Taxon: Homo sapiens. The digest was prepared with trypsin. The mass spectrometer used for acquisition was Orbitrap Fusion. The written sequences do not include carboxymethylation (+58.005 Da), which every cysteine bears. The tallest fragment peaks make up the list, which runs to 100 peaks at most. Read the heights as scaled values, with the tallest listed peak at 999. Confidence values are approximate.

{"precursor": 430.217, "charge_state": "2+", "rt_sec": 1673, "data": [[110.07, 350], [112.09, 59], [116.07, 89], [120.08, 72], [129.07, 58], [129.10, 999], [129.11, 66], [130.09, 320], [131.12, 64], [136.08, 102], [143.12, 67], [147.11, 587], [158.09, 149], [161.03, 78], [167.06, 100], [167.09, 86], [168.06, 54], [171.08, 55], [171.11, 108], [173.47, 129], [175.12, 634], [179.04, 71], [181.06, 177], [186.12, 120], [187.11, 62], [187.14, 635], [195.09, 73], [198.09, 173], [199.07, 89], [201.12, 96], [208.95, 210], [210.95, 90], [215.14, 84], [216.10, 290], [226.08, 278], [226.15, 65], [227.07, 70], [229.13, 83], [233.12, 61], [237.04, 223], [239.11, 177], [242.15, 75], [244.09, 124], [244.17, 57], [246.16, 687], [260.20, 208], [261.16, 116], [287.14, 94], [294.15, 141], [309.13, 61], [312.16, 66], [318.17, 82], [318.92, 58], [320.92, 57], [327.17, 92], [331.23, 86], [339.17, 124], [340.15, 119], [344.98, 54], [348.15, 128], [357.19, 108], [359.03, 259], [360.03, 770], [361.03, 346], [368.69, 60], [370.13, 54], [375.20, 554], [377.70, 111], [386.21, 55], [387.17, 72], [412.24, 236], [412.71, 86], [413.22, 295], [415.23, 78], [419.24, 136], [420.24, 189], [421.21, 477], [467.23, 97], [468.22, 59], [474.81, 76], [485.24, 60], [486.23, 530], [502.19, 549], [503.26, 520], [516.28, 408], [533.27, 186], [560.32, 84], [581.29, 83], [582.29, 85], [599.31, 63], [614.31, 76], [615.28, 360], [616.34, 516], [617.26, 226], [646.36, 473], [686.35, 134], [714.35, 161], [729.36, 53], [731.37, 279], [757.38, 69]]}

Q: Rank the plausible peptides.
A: QDLQEAR
Probability: 0.99
Could also be: none

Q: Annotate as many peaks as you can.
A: 246.16 y2+, 175.12 y1+, 375.20 y3+, 486.23 y4-NH3+, 503.26 y4+, 616.34 y5+, 421.21 precursor-H2O++, 216.10 a2+, 731.37 y6+, 226.08 b2-H2O+, 714.35 y6-NH3+, 158.09 y1-NH3+, 244.09 b2+, 339.17 b3-H2O+, 340.15 b3-NH3+, 357.19 y3-H2O+, 467.23 b4-H2O+, 229.13 y2-NH3+, 227.07 b2-NH3+, 129.11 Imm-R, 599.31 y5-NH3+, 485.24 b4+, 112.09 Imm-R-NH3

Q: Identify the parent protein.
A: Merlin (NF2, P35240), residues 456 to 462.

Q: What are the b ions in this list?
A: b2 and b4.

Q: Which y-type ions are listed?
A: y1, y2, y3, y4, y5 and y6.

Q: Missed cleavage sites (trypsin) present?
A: Missed cleavages: none.